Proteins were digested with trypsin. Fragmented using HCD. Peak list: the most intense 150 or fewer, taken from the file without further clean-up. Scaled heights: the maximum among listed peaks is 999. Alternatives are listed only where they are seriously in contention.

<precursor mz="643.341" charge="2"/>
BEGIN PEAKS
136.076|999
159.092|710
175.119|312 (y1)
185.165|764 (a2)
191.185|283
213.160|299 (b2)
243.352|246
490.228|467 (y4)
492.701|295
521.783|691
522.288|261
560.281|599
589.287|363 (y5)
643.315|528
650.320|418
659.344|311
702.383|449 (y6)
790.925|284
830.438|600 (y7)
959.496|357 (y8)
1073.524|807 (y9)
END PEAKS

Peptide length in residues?
11 amino acid residues.

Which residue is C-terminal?
Arginine, symbol R.

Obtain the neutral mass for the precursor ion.
The m/z less the proton mass (1.00728), all multiplied by 2, is 1284.667 Da.

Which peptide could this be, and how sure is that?
1. LVNEQIVGEER	99%

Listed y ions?
y1, y4, y5, y6, y7, y8 and y9.